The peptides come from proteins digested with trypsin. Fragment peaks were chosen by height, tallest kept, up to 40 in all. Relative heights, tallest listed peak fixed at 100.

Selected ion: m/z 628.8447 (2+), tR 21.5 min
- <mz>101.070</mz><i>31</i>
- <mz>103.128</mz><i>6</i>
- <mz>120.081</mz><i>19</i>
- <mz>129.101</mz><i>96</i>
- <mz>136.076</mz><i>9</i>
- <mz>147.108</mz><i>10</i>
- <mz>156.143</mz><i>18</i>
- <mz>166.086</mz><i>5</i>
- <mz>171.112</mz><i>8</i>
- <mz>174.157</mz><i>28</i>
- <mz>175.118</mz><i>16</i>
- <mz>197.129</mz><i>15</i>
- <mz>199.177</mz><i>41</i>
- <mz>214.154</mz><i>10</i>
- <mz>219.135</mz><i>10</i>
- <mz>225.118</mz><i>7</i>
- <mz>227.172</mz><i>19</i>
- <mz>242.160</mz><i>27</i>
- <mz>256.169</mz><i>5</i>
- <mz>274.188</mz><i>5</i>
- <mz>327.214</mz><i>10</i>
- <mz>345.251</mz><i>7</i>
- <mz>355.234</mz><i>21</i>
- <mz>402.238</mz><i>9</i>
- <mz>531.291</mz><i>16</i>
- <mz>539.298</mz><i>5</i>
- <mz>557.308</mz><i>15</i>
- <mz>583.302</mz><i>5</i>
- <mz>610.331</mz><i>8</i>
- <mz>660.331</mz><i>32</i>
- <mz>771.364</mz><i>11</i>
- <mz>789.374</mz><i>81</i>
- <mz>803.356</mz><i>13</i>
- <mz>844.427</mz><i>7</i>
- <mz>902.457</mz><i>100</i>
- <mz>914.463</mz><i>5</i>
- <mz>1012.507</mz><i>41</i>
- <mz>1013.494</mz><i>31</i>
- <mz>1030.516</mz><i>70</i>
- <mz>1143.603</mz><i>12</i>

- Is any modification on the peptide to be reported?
  No, none to report.

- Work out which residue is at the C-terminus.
  The residue is arginine (R).

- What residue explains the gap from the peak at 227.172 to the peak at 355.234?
  The spacing comes out at 128.062. That corresponds to glutamine (Q), residue mass 128.059.

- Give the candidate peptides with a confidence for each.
  ILQIEEEQVR (confident)

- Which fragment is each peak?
  y1 (175.118), y2 (274.188), y3 (402.238), y4 (531.291), y5 (660.331), y6 (789.374), y7 (902.457), y8 (1030.516), y9 (1143.603), b2 (227.172), b3 (355.234), y6-H2O (771.364), y8-H2O (1012.507), y8-NH3 (1013.494), a2 (199.177), Imm-Q (101.070)

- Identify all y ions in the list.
  y1, y2, y3, y4, y5, y6, y7, y8 and y9.

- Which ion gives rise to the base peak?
  m/z 902.457 is due to y7, that is, the last 7 residues (IEEEQVR), charge 1+.

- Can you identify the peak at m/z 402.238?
  That's y3 at m/z 402.238, in other words the last 3 residues (QVR), charge 1+.

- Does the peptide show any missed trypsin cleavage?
  None.